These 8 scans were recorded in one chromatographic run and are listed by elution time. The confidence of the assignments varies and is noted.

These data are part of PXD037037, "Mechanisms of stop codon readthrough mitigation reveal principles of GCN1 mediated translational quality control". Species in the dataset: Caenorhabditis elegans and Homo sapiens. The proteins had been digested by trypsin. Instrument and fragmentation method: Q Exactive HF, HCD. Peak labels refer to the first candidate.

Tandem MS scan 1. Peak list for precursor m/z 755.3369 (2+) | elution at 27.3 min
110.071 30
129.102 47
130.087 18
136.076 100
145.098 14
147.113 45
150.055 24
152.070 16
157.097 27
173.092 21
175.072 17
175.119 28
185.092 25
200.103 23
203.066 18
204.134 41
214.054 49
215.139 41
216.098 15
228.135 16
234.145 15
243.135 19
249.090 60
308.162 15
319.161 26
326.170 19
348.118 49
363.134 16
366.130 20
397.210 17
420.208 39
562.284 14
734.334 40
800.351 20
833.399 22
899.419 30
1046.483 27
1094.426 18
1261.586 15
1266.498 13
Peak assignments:
- 147.113: y1 +K
- 204.134: y2 +G
- 319.161: y3 +N(+0.98)
- 420.208: y4 +T
- 800.351: y7 +ENH
- 899.419: y8 +V
- 1046.483: y9 +F
- 1261.586: y11 +NT
- 249.090: b2 +TM(+15.99)
- 363.134: b3 +N
- 129.102: y1-H2O
- 130.087: y1-NH3
- 185.092: b2-CH4SO
- 110.071: immonium H
What it could be:
1. TM(+15.99)NTFVENHTN(+0.98)GK | confident, 99%
Cleavages seen: 9 of 12
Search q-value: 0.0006
Order not shown by the fragments: T1-M2, E7-H9

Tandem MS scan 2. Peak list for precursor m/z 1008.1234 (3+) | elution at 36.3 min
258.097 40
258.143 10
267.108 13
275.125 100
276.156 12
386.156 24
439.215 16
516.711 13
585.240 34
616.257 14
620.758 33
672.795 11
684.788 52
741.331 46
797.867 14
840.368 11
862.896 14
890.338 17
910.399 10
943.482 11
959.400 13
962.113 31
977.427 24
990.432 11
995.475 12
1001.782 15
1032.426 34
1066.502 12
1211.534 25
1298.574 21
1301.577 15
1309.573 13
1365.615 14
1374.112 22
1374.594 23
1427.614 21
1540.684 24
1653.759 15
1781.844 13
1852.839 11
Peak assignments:
- 276.156: y2 +EK
- 439.215: y3 +Y
- 840.368: y7
- 977.427: y8 +H
- 1211.534: y10 +PH
- 1298.574: y11 +S
- 1427.614: y12 +E
- 1540.684: y13 +I
- 1653.759: y14 +I
- 1781.844: y15 +Q
- 995.475: y17++ +HA
- 1066.502: y19++ +AA
- 1309.573: y24++
- 1374.112: y25++ +E
- 275.125: b2 +HH
- 890.338: b8
- 1032.426: b10 +AA
- 516.711: b10++
- 585.240: b11++ +H
- 620.758: b12++ +A
- 684.788: b13++ +Q
- 741.331: b14++ +I
- 797.867: b15++ +I
- 258.143: y2-H2O
- 1365.615: y25-NH3++
- 386.156: b3-H2O
- 1001.782: precursor-H2O+++
- 267.108: int. HE
What it could be:
1. HHENEAGDAAHAQIIESPHHENASYEK at M+1 | confident, 99%
Cleavages seen: 15 of 26
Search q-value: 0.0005
Order not shown by the fragments: N4-D8, P18-H19, E21-S24, E26-K27

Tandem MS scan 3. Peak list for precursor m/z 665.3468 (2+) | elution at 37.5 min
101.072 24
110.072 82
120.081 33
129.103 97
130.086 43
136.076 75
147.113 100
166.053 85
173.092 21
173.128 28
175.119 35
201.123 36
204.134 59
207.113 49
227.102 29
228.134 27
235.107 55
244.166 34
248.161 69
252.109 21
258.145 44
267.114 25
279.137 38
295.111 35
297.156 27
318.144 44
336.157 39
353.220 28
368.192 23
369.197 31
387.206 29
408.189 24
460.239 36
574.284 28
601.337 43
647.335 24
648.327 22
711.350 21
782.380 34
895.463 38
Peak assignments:
- 147.113: y1 +K
- 248.161: y2 +T
- 460.239: y4 +PD
- 574.284: y5 +N
- 782.380: y7 +AH
- 895.463: y8 +I
- 235.107: b2 +YA
- 336.157: b3 +T
- 129.103: y1-H2O
- 130.086: y1-NH3
- 318.144: b3-H2O
- 601.337: b6-H2O
- 207.113: a2
- 173.092: int. AT
- 173.128: int. TV-CO
- 201.123: int. TV
- 252.109: int. HN
- 110.072: immonium H
- 136.076: immonium Y
What it could be:
1. YATVIAHNPDTK | confident, 99%
Cleavages seen: 8 of 11
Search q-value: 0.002
Cleavage: one end was not made by the enzyme
Order not shown by the fragments: Y1-A2, A6-H7, P9-D10

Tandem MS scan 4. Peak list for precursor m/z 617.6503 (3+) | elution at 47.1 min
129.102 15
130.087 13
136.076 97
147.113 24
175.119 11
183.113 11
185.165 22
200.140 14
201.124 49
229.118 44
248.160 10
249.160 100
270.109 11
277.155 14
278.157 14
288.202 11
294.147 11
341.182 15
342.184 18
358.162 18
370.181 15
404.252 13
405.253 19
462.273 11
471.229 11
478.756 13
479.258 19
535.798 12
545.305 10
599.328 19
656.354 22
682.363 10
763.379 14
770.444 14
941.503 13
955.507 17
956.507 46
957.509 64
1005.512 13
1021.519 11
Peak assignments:
- 175.119: y1 +R
- 288.202: y2 +L
- 545.305: y4 +QE
- 682.363: y5 +H
- 471.229: y7-H2O++
- 200.140: a2
- 136.076: immonium Y
What it could be:
1. QVIHNGEIYNHQELR at M+1 | possible, 60%

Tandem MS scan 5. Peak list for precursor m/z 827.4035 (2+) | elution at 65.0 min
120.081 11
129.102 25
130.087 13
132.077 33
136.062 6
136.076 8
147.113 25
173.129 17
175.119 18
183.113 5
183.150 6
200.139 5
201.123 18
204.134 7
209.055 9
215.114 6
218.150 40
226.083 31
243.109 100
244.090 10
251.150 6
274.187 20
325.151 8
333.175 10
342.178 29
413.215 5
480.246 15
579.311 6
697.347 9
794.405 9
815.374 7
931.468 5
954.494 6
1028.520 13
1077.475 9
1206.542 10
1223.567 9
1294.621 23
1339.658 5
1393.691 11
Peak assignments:
- 175.119: y1 +R
- 274.187: y2 +V
- 954.494: y8
- 1339.658: y13
- 244.090: b2 +NE
- 697.347: y14-NH3++
- 226.083: b2-H2O
What it could be:
1. NEAN(+0.98)GAAAHVLTDDVR | possible, 45%
2. NEANGAAAHVLTDDVR at M+1 | unlikely, 10%

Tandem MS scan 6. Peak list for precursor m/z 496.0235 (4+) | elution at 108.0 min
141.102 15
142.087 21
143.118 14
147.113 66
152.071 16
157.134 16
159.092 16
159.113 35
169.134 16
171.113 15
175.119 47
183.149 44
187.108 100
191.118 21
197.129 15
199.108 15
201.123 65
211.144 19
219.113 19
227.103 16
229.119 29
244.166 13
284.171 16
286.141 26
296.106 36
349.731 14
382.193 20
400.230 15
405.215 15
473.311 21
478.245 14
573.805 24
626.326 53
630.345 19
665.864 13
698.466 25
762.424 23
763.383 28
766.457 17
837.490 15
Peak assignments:
- 147.113: y1 +K
- 473.311: y5
- 766.457: y8 +GHV
- 837.490: y9 +A
- 573.805: y12++ +GDH
- 630.345: y13++ +I
- 665.864: y14++ +A
- 405.215: b3 +FK(+58.01)A
- 382.193: b10+++
- 286.141: int. IGD
What it could be:
1. FK(+58.01)AFVAIGDHAGHVGLGVK | possible, 40%

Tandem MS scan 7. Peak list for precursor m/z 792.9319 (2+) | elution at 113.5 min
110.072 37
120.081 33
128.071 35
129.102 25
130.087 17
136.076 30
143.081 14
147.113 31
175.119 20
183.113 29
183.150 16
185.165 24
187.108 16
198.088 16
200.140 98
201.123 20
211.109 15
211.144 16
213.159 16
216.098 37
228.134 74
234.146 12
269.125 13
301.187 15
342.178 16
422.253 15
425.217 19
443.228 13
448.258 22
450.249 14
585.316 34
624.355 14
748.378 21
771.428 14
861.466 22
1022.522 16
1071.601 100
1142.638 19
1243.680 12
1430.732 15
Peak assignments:
- 147.113: y1 +K
- 301.187: y3 +GP
- 448.258: y4 +F
- 585.316: y5 +H
- 748.378: y6 +Y
- 861.466: y7 +L
- 1071.601: y9 +PI
- 1142.638: y10 +A
- 1243.680: y11 +T
- 228.134: b2 +NL
- 342.178: b3 +N
- 443.228: b4 +T
- 129.102: y1-H2O
- 130.087: y1-NH3
- 211.109: b2-NH3
- 425.217: b4-H2O
- 200.140: a2
- 183.150: int. PI-CO
- 198.088: int. NT-H2O
- 211.144: int. PI
- 216.098: int. NT
- 624.355: int. PILYH
- 110.072: immonium H
- 120.081: immonium F
- 136.076: immonium Y
What it could be:
1. NLNTAPILYHFGPK | confident, 99%
Cleavages seen: 10 of 13
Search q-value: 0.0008
Cleavage: one end was not made by the enzyme
Order not shown by the fragments: N1-L2, P6-I7, G12-P13

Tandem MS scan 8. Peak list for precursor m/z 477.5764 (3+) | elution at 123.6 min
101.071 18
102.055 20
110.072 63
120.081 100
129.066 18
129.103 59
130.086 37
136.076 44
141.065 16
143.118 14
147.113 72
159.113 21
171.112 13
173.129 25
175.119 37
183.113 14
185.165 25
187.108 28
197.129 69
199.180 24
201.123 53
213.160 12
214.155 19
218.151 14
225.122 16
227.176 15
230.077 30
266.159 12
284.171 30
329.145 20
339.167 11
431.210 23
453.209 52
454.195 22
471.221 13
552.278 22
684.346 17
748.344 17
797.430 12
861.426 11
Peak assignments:
- 147.113: y1 +K
- 284.171: y2 +H
- 431.210: y3 +M(+15.99)
- 748.344: y5 +VW(+31.99)
- 861.426: y6 +L
- 471.221: b4
- 129.103: y1-H2O
- 130.086: y1-NH3
- 266.159: y2-H2O
- 684.346: y5-CH4SO
- 797.430: y6-CH4SO
- 225.122: b2-NH3
- 339.167: b3-NH3
- 453.209: b4-H2O
- 454.195: b4-NH3
- 552.278: b5-H2O
- 101.071: a1
- 214.155: a2
- 329.145: int. NDV
- 110.072: immonium H
What it could be:
1. QLNDVLVW(+31.99)M(+15.99)HK | probable, 90%
Cleavages seen: 6 of 10
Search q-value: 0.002
Order not shown by the fragments: Q1-D4, V7-W8